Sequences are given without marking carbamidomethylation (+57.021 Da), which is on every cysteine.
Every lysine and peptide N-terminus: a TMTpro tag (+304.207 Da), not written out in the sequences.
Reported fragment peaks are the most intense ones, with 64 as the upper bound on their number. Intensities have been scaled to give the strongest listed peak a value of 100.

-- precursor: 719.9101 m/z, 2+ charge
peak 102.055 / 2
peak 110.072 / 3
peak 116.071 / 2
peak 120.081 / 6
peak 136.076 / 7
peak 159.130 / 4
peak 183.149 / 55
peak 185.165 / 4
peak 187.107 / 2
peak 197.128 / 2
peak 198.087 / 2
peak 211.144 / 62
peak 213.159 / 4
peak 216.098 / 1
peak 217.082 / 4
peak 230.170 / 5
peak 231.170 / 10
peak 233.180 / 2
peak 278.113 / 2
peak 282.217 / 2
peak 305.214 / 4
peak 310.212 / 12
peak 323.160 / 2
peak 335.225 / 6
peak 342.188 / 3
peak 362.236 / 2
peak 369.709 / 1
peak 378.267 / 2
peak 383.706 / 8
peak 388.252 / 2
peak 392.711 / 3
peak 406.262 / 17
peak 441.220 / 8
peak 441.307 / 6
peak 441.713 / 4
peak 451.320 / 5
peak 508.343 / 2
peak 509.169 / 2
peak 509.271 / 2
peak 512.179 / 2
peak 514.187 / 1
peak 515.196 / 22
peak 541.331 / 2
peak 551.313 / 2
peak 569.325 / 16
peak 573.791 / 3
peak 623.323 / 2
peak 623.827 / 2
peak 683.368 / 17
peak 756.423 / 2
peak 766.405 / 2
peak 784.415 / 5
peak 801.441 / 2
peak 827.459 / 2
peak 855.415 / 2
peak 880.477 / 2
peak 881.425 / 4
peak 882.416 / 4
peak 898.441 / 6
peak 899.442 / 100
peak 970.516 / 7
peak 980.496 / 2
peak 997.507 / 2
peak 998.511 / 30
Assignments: 899.442 b5; 211.144 int. PL; 183.149 int. PL-CO; 998.511 b6; 406.262 b1; 683.368 b3; 569.325 b2; 310.212 int. VPL; 231.170 y2; 970.516 a6; 136.076 immonium Y; 441.307 y4; 784.415 b4; 213.159 y2-H2O; 217.082 int. TD; 305.214 cleaved tag; 881.425 b5-H2O; 882.416 b5-NH3; 541.331 a2; 198.087 int. NT-H2O; 756.423 a4; 197.128 int. VP; 378.267 a1; 278.113 int. YN; 551.313 b2-H2O; 766.405 b4-H2O; 980.496 b6-H2O; 216.098 int. NT
Top hit: TYNTDVPLVL
Confidence: secure, 99%
Formula: C60[13C]7H108N12[15N]2O20; Precursor mass error: +1.2 ppm; Share of listed intensity explained: 75%; Backbone bonds with an ion: 7 of 9; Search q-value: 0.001; Measured neutral mass: 1437.806 Da

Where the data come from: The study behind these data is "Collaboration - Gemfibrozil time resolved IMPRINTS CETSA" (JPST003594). The analysed material came from Homo sapiens. Sample details: strain: PC3; fraction: 7. Digestion was done with trypsin. Instrument: Q Exactive (fragmentation by HCD).